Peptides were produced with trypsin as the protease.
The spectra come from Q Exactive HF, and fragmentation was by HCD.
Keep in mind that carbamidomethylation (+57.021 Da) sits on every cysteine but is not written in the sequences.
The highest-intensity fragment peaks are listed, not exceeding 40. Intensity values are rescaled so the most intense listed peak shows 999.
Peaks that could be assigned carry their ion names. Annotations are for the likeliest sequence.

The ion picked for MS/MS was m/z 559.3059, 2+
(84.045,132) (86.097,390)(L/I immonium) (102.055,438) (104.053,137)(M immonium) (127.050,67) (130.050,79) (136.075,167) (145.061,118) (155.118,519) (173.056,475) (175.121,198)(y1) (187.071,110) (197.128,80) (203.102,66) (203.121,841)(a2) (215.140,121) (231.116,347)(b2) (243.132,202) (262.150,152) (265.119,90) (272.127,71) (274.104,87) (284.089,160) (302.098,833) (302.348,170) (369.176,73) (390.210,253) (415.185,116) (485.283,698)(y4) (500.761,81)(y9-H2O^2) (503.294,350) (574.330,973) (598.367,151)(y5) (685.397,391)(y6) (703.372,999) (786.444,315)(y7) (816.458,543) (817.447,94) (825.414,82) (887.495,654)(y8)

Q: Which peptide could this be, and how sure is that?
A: VMTTSLPVNR (0.99)
Further peaks fit a co-eluting peptide: DGELEALQSR, charge 2, m/z 559.28; its peaks: b2 = 173.06, y2 = 262.15, b3 = 302.10, y3 = 390.21, b4 = 415.19, y4 = 503.29, y5 = 574.33, y6 = 703.37, y7 = 816.46